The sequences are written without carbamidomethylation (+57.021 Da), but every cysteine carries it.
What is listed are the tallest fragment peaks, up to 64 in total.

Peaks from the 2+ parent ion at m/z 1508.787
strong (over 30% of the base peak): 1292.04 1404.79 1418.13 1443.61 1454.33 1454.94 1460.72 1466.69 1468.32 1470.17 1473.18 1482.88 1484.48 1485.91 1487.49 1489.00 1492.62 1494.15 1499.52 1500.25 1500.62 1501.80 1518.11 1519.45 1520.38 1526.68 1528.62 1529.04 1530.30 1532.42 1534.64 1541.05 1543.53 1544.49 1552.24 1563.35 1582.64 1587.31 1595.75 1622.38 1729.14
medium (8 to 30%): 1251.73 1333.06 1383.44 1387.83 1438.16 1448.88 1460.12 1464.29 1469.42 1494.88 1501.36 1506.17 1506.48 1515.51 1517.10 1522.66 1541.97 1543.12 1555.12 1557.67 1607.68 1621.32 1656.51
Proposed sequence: FADALEAIPLTLSENAGM[Oxidation]DPIDTLTLLR (prob. 60%)
Ion assignments: nothing assigned

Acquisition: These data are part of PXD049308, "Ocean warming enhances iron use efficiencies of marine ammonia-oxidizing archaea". Material from Nitrosopumilus maritimus SCM1 was analysed. Mid-exponential cells; proteins extracted by modified bead-beating method, trypsin digested; LC-MS/MS on Dionex nanoLC coupled to Thermo Orbitrap Fusion. Proteolysis: trypsin. Acquisition instrument: Orbitrap Fusion. Fragment masses are of low resolution, good to about 0.5 m/z.